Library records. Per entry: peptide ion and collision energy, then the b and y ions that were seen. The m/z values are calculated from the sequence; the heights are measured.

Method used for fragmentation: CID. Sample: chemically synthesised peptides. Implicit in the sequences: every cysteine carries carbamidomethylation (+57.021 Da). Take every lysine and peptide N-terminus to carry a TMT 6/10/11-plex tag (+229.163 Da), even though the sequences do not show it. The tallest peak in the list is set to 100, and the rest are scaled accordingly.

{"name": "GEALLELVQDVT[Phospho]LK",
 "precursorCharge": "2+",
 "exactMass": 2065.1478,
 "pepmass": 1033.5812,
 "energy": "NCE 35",
 "moz": [376.2757, 416.2343, 487.2714, 489.3598, 556.3017, 600.3555, 612.8438, 670.3738, 677.3651, 713.4395, 733.9071, 769.4422, 790.4491, 825.9677, 842.4821, 884.4692, 890.4890, 955.5662, 1012.5278, 1054.6345, 1111.5962, 1182.6931, 1224.6802, 1297.7201, 1353.7228, 1396.7885, 1466.8069, 1577.8025, 1579.8910, 1690.8866],
 "abundance": [95, 16, 16, 90, 11, 50, 8, 24, 5, 26, 24, 45, 16, 18, 68, 34, 26, 100, 47, 68, 21, 39, 24, 79, 5, 34, 16, 8, 3, 18],
 "annotation": ["y1", "b2", "b3", "y2", "y7++", "b4", "y8++", "y3", "y9++", "b5", "y10++", "y4", "y11++", "y12++", "b6", "y5", "y13++", "b7", "y6", "b8", "y7", "b9", "y8", "b10", "y9", "b11", "y10", "b12", "y11", "b13"]}

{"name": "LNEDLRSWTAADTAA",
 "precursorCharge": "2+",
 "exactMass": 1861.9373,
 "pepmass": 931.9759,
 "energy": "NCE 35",
 "moz": [343.2543, 457.2972, 529.2956, 586.3398, 622.3353, 672.8591, 701.3668, 703.8309, 708.3777, 743.8962, 760.8524, 801.4097, 814.4508, 851.9335, 887.4521, 893.4000, 970.5519, 1049.5011, 1057.5840, 1162.5851, 1243.6632, 1277.6121, 1344.7109, 1520.6976],
 "abundance": [2, 2, 1, 4, 1, 3, 46, 4, 6, 9, 2, 100, 2, 18, 22, 1, 2, 1, 1, 29, 1, 2, 1, 3],
 "annotation": ["b1", "b2", "b7++", "b3", "b8++", "b9++", "b4", "y13++", "b10++", "b11++", "y14++", "b12++", "b5", "b13++", "b14++", "y9", "b6", "y10", "b7", "y11", "b8", "y12", "b9", "y14"]}

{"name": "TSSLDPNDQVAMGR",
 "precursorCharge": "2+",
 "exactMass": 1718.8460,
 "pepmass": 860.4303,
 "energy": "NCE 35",
 "moz": [331.2179, 418.2499, 434.2180, 505.2820, 618.3660, 661.3450, 733.3929, 776.3719, 830.4457, 944.4886, 987.4677, 1059.5156, 1102.4946, 1187.5742, 1215.5786, 1286.6426, 1302.6107, 1357.6797, 1389.6427, 1545.7417],
 "abundance": [3, 2, 1, 4, 5, 25, 100, 1, 1, 1, 100, 16, 4, 1, 1, 1, 2, 1, 3, 1],
 "annotation": ["b1", "b2", "y4", "b3", "b4", "y6", "b5", "y7", "b6", "b7", "y9", "b8", "y10", "b9", "y11", "b10", "y12", "b11", "y13", "b13"]}